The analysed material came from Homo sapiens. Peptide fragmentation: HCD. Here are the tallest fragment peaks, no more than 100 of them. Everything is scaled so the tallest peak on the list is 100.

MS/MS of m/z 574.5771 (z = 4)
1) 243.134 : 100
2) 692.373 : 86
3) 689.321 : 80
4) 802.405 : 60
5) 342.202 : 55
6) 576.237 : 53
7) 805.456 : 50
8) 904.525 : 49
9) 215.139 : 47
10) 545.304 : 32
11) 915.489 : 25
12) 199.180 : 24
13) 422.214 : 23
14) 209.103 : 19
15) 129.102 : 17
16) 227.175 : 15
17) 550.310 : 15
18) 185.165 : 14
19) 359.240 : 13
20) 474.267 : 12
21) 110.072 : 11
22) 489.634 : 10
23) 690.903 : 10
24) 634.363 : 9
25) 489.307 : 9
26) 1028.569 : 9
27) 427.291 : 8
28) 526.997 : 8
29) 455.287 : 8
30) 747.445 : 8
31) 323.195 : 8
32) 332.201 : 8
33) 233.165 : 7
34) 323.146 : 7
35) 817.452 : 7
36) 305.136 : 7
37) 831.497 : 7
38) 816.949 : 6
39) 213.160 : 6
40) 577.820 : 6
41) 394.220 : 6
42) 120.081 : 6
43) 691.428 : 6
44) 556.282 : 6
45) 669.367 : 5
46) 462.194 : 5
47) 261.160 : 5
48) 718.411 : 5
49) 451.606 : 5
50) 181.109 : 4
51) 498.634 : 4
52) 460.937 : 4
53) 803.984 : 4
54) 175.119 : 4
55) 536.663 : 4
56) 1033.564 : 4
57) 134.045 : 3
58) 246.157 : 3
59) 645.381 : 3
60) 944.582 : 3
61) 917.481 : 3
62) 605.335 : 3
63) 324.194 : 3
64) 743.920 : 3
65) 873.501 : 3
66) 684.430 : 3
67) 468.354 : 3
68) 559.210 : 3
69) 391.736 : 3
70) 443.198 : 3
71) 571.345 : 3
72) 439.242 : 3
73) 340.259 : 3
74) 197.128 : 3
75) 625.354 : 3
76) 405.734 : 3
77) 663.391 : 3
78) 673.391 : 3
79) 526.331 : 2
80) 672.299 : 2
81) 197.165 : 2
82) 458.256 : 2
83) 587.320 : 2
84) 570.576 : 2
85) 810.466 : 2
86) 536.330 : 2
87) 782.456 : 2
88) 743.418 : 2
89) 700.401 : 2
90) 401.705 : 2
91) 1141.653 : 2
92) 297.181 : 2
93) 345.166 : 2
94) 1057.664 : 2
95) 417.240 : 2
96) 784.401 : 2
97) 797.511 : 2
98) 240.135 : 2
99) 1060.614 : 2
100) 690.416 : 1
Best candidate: HANVKIFSEKLLLLLNRGDD [0.99]
Mods: none; Formula: C103H171N29O30; Theoretical neutral mass: 2294.2747 Da; Precursor mass error: +2.0 ppm; Explained intensity: 40%; Precursor neutral mass: 2294.279 Da
Marked peaks: 110.072 Imm-H | 120.081 Imm-F | 134.045 y1 | 181.109 a2 | 209.103 b2 | 305.136 b3-H2O | 323.146 b3 | 323.195 b6-H2O²⁺ | 332.201 b6²⁺ | 340.259 int LLL | 345.166 y6²⁺ | 394.220 a4 | 401.705 y7²⁺ | 405.734 b7²⁺ | 422.214 b4 | 443.198 int NRGD | 460.937 b12³⁺ | 462.194 y4 | 468.354 int KLLL | 498.634 b13³⁺ | 536.330 b14³⁺ | 536.663 b14³⁺ M+1 | 550.310 b5 | 559.210 y5-NH3 | 576.237 y5 | 577.820 b10²⁺ | 634.363 b11²⁺ | 645.381 b6-H2O | 663.391 b6 | 672.299 y6-NH3 | 689.321 y6 | 690.903 b12²⁺ | 743.418 y13²⁺ | 743.920 y13²⁺ M+1 | 747.445 b13²⁺ | 784.401 y7-H2O | 802.405 y7 | 803.984 b14²⁺ | 810.466 b7 | 816.949 y14²⁺ | 817.452 y14²⁺ M+1 | 873.501 y15²⁺ | 915.489 y8 | 1028.569 y9 | 1141.653 y10